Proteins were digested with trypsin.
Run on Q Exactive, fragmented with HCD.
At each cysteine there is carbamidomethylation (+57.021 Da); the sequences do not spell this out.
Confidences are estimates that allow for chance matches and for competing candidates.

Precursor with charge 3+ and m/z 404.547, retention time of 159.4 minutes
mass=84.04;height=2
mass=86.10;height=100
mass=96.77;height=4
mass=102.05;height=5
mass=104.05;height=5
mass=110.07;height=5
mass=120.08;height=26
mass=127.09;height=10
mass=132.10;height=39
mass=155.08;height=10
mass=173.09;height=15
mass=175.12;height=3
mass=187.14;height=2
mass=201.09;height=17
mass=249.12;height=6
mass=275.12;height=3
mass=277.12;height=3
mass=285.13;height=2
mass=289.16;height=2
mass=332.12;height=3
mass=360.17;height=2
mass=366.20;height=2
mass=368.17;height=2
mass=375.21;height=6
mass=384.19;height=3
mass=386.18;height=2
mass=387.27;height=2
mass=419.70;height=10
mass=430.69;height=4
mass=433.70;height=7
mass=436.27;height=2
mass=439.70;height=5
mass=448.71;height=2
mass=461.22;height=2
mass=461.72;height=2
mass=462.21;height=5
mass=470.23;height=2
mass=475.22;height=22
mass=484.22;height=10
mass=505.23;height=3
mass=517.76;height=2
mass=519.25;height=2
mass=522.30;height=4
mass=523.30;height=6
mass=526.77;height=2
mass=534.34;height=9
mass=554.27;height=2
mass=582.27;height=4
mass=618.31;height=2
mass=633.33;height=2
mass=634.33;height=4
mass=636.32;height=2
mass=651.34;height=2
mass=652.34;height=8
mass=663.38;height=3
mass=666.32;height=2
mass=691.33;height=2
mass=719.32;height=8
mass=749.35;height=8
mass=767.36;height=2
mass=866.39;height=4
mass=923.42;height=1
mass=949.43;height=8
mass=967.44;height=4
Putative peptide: AEMLHHFTIL (secure, 98%)
Calculated mass: 1210.6169 Da
Cleavages seen: 7 of 9
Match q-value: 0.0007
Neutral mass: 1210.619 Da
Termini: one end was not made by the enzyme
Stretches of unproven order: A1-E2, L4-H5
Identified fragments:
m/z 132.10: y1
m/z 201.09: b2
m/z 332.12: b3
m/z 582.27: b5
m/z 719.32: b6
m/z 360.17: b6^2
m/z 866.39: b7
m/z 433.70: b7^2
m/z 967.44: b8
m/z 484.22: b8^2
m/z 375.21: y6-H2O^2
m/z 949.43: b8-H2O
m/z 475.22: b8-H2O^2
m/z 173.09: a2
m/z 554.27: a5
m/z 691.33: a6
m/z 249.12: int. FT
m/z 275.12: int. HH
m/z 285.13: int. HF
m/z 368.17: int. HFT-H2O
m/z 386.18: int. HFT
m/z 519.25: int. MLHH
m/z 84.04: Imm-E-H2O
m/z 86.10: Imm-L/I
m/z 102.05: Imm-E
m/z 104.05: Imm-M
m/z 110.07: Imm-H
m/z 120.08: Imm-F